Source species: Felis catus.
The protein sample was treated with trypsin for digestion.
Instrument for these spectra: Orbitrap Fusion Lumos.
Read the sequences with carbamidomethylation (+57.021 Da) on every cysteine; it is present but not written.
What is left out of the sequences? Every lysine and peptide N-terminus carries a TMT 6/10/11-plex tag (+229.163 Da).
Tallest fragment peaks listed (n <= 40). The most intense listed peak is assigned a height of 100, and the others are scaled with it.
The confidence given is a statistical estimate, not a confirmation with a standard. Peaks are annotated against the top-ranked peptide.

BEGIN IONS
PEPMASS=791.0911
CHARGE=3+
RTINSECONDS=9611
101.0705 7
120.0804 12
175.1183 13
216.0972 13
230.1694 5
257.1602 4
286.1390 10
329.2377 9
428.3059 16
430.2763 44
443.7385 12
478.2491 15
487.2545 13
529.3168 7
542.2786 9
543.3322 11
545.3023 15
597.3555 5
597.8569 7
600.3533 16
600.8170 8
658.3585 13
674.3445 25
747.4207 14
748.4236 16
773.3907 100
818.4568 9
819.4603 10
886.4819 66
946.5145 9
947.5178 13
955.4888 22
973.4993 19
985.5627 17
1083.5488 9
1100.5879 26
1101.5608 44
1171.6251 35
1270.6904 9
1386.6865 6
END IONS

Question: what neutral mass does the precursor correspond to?
2370.251 Da [(m/z − 1.00728) × 3].

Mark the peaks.
175.12 [y1 +R], 430.28 [y4 +GVV], 545.30 [y5 +D], 674.34 [y6 +E], 985.56 [y9 +VLV], 1100.59 [y10 +D], 1171.63 [y11 +A], 1270.69 [y12 +V], 329.24 [b1 +V], 428.31 [b2 +V], 543.33 [b3 +N[+0.9840]], 658.36 [b4 +D], 773.39 [b5 +D], 973.50 [b7 +LS], 1101.56 [b8 +Q], 1386.69 [b11 +VAD], 257.16 [y2-NH3], 955.49 [b7-H2O], 1083.55 [b8-H2O], 216.10 [internal-SQ], 286.14 [internal-VAD], 101.07 [imm Q], 230.17 [cleaved tag]

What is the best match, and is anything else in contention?
VVN[+0.9840]DDLSQVADVLVEDGVVR (secure)

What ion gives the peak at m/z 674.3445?
The peak at m/z 674.3445 is y6: the last 6 residues (EDGVVR), charge 1+.

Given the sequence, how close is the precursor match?
Error +1.4 ppm vs. calculated m/z 791.0900.

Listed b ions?
b1, b2, b3, b4, b5, b7, b8 and b11.

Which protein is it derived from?
Amidohydrolase-related domain-containing protein (DPYS, A0ABI7YJM2), residues 14 to 33.